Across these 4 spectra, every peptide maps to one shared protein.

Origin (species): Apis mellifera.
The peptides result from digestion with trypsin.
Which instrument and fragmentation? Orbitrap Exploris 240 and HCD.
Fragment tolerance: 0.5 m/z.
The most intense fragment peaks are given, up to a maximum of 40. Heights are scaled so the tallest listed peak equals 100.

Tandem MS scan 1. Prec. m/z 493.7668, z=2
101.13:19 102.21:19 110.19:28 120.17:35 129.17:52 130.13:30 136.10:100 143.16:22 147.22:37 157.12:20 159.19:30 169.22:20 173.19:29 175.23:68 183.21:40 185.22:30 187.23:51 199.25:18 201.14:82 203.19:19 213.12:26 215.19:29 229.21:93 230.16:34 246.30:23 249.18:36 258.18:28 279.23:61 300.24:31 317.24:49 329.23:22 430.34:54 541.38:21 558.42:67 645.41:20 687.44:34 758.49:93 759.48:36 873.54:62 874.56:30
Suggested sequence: LDAEQIAAR, probability 99%
Assigned peaks: y(1) (175.23); y(2) (246.30); y(3) (317.24); y(4) (430.34); y(5) (558.42); y(6) (687.44); y(7) (758.49); y(8) (873.54); b(2) (229.21); b(3) (300.24); y(1)-18 (157.12); y(5)-17 (541.38); a(2) (201.14); y(7) M+1 (759.48); y(8) M+1 (874.56)

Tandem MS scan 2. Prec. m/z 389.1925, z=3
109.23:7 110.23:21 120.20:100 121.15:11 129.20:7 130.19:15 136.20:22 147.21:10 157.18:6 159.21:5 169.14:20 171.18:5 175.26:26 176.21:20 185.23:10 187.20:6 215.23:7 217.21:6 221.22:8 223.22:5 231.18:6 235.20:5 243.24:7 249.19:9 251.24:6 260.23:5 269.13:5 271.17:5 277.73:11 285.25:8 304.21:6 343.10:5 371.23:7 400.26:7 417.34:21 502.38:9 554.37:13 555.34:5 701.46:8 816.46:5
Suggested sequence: FTTDFHLER, probability 99%
Assigned peaks: y(1) (175.26); y(2) (304.21); y(3) (417.34); y(4) (554.37); y(4)(2+) (277.73); y(5) (701.46); y(6) (816.46); b(2) (249.19); y(1)-18 (157.18); b(2)-18 (231.18); a(2) (221.22); H immonium (110.23); F immonium (120.20); y(4) M+1 (555.34)

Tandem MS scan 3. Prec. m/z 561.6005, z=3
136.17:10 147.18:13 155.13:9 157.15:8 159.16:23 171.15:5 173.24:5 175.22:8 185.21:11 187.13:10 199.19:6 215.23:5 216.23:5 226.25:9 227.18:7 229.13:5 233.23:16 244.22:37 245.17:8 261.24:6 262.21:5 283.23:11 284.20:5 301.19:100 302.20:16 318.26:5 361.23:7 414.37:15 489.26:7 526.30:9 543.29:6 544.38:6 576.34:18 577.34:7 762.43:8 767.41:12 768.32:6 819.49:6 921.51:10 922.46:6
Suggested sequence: RPPEDDGPGWSQVSR, probability 99%
Assigned peaks: y(1) (175.22); y(3) (361.23); y(4) (489.26); y(5) (576.34); y(6) (762.43); y(7) (819.49); b(7) (767.41); b(9) (921.51); y(1)-18 (157.15); y(2)-18 (244.22); a(2) (226.25); W immonium (159.16); b(7) M+1 (768.32); b(9) M+1 (922.46)

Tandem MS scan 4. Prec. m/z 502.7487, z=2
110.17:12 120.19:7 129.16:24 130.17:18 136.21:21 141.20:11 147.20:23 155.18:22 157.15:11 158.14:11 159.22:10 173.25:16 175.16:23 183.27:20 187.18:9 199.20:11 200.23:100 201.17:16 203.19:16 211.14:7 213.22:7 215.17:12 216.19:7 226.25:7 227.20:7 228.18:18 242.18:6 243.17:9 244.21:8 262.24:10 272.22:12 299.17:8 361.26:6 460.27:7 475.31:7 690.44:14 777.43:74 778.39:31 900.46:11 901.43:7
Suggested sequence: NISSQNWR, probability 99%
Assigned peaks: y(1) (175.16); y(2) (361.26); y(3) (475.31); y(5) (690.44); y(6) (777.43); b(2) (228.18); y(1)-18 (157.15); b(2)-17 (211.14); a(2) (200.23); y(6) M+1 (778.39)

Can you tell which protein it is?
Eukaryotic translation initiation factor 3 subunit A (414004, A0A7M7TFJ6).

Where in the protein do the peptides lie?
FTTDFHLER (461-469), LDAEQIAAR (664-672), NISSQNWR (1039-1046), RPPEDDGPGWSQVSR (1083-1097).

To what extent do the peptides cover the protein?
41 of 1098 amino acid residues (4%).